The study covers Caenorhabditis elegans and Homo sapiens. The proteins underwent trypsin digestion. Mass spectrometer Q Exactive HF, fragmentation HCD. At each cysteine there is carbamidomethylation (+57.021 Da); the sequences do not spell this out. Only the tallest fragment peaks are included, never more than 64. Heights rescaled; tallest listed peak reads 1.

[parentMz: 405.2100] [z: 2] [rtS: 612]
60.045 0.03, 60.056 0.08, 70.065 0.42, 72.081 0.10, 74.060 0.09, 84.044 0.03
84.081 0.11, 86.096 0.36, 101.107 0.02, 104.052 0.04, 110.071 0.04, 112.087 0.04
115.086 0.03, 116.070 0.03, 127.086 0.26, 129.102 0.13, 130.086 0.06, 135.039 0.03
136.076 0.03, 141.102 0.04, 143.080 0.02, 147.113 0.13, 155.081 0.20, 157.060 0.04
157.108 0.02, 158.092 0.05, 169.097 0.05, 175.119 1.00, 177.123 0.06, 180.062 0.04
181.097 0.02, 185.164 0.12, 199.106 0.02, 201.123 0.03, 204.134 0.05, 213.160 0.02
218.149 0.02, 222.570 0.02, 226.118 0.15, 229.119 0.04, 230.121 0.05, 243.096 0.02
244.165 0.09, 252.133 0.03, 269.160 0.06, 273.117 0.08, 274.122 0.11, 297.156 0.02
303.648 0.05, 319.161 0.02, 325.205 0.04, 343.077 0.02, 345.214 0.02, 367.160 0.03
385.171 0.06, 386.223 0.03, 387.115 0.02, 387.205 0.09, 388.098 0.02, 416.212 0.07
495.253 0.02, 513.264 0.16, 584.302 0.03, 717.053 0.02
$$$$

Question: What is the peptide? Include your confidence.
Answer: GPAAPPGDK (confident)

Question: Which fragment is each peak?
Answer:
* 70.065 = immonium P
* 84.081 = immonium K-NH3
* 101.107 = immonium K
* 127.086 = a2
* 129.102 = y1-H2O
* 130.086 = y1-NH3
* 147.113 = y1
* 155.081 = b2
* 226.118 = b3
* 252.133 = internal PPG
* 269.160 = a4
* 297.156 = b4
* 319.161 = y3
* 367.160 = internal PPGD
* 416.212 = y4
* 495.253 = y5-H2O
* 513.264 = y5
* 584.302 = y6